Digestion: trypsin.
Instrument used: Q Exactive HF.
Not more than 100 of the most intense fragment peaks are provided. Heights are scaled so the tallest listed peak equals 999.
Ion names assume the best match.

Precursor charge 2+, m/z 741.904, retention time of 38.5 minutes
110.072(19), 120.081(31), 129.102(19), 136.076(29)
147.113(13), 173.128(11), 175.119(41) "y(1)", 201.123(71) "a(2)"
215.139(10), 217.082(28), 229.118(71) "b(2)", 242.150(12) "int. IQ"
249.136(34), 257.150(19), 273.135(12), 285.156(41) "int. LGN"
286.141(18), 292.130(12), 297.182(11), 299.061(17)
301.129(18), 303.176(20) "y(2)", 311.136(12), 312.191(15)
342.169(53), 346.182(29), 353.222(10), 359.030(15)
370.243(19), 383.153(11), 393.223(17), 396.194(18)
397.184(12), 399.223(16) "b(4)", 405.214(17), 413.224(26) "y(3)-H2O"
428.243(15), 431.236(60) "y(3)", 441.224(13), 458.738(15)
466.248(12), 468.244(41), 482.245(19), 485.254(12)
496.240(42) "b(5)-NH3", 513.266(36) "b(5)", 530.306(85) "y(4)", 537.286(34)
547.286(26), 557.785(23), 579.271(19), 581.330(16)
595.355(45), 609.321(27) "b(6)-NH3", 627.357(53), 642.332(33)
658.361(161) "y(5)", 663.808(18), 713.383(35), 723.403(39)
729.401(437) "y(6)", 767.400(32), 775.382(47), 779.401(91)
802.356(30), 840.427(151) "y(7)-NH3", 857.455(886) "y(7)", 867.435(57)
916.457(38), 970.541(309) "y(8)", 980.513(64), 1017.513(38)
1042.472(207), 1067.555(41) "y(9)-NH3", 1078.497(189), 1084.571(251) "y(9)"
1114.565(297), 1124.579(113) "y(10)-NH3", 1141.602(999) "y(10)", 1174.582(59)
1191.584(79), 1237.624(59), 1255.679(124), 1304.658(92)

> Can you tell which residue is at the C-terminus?
R = arginine.

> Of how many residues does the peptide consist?
The peptide has 13 residues.

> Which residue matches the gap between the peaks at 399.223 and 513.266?
Gap: 114.043 | Match: asparagine (N) | Residue mass: 114.043

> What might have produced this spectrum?
DLLGNIQAQVQQR 0.99

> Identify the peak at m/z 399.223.
mz=399.223; ion=b(4); description=the first 4 residues (DLLG), charge 1+

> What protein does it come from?
leucine--tRNA ligase (PPAR00522_LOCUS6220, A0A7S0UUZ6, Polytomella parva), residues 15 to 27.